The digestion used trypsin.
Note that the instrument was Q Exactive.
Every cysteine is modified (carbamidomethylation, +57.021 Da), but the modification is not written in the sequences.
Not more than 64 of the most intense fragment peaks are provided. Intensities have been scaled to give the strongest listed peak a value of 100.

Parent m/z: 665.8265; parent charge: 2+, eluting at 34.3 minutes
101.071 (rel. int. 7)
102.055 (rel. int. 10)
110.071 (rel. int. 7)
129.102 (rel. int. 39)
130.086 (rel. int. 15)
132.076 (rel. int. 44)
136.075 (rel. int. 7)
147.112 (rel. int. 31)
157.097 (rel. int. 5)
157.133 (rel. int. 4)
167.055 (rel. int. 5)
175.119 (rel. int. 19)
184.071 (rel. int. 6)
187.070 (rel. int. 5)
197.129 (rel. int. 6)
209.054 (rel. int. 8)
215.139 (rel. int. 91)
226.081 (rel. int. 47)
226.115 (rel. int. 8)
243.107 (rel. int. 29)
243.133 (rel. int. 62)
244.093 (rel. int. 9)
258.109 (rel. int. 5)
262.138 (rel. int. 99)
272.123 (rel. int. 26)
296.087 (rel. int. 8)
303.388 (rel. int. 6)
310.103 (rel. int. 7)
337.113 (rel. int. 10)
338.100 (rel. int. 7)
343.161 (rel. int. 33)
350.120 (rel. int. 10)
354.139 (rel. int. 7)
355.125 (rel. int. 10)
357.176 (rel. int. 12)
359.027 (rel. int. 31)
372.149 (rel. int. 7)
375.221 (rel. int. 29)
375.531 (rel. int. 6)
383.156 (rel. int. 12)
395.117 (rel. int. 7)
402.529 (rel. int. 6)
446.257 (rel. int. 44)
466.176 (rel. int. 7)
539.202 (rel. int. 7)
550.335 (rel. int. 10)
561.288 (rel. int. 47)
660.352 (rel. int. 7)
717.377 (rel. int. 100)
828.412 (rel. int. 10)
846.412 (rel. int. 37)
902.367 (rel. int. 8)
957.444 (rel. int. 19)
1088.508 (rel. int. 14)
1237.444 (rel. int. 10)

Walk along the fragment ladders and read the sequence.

Precursor m/z 665.8265, charge 2+, neutral mass 1329.638 Da.

y ladder (C-terminus first), start = water + proton (19.018):
y1 147.112: +128.094 = K
y2 262.138: +115.026 = D
y3 375.221: +113.083 = L/I
y4 446.257: +71.036 = A
y5 561.288: +115.031 = D
y6 660.352: +99.064 = V
y7 717.377: +57.025 = G
y8 846.412: +129.035 = E
y10 1088.508: +242.096 = a gap that could be N + Q
Beyond the last y ion, up to the whole peptide (MH+): 242.14 = a gap that could be E + L/I, or K + N

For the b series, read from the N-terminus and start from a proton (1.007):
b2 243.133: +242.126 = a gap that could be E + L/I, or K + N
b3 357.176: +114.043 = N

From b 357.176, y 846.412 and the neutral mass: 128.07 = Q

Together the steps give [242.126 Da]NQEGVDALDK, with each open stretch written as its mass. L stands for leucine or isoleucine, which have the same mass.

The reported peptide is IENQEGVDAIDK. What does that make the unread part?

Gap 242.126 -> IE (242.127)
Total: 1329.641 Da calculated, 1329.638 Da from the precursor.

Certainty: 99%
Peaks accounted for: [(147.11, "y1+"), (262.14, "y2+"), (375.22, "y3+"), (446.26, "y4+"), (561.29, "y5+"), (660.35, "y6+"), (717.38, "y7+"), (846.41, "y8+"), (1088.51, "y10+"), (243.13, "b2+"), (357.18, "b3+"), (129.10, "y1-H2O+"), (130.09, "y1-NH3+"), (828.41, "y8-H2O+"), (957.44, "y9-NH3+"), (215.14, "a2+"), (157.10, "int(GV)"), (187.07, "int(EG)"), (226.08, "int(EN-H2O)"), (243.11, "int(NQ)"), (244.09, "int(EN)"), (258.11, "int(QE)"), (272.12, "int(GVD)"), (343.16, "int(GVDA)"), (354.14, "int(ENQ-H2O)"), (372.15, "int(ENQ)"), (101.07, "imm(Q)"), (102.06, "imm(E)")]